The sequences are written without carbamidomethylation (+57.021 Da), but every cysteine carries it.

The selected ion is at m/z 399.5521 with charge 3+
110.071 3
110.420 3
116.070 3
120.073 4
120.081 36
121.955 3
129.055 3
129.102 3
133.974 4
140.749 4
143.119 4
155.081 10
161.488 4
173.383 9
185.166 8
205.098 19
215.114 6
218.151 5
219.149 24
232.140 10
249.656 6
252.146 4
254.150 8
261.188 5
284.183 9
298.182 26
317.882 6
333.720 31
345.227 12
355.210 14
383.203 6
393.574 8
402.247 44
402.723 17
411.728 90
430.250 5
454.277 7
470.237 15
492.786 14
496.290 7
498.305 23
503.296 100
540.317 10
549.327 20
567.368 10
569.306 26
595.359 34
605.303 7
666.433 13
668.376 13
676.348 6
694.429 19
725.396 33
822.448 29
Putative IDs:
* VFGAPGVVDHAK - very strong, 99%
PTMs: none | Molecular formula: C55H85N15O15 | Theoretical neutral mass: 1195.6350 Da | Bond coverage: 7 of 11 | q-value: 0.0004 | Source protein: Glucokinase (glkA, A0A0D8FYT2) | Taxon: Ferrimicrobium acidiphilum | Measured neutral mass: 1195.634 Da | Peptide ends: one end was not made by the enzyme
Labelled peaks:
  110.071 immonium H
  120.081 immonium F
  129.102 y1-H2O
  218.151 y2
  219.149 a2
  254.150 int PGV
  355.210 y3
  402.723 y8-H2O 2+
  411.728 y8 2+
  470.237 y4
  569.306 y5
  605.303 int PGVVDH
  668.376 y6
  725.396 y7
  822.448 y8

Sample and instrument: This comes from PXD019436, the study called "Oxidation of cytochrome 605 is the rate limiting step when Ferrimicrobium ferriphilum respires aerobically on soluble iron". Species: Ferrimicrobium acidiphilum DSM 19497. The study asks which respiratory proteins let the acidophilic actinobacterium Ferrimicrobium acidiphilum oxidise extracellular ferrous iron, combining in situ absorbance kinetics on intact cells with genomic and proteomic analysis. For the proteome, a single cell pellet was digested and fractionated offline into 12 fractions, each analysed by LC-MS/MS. Experimental condition: strain: DSM 19497; material: cells. The peptides come from proteins digested with trypsin. Instrument used: Orbitrap Fusion. Fragmentation used: HCD.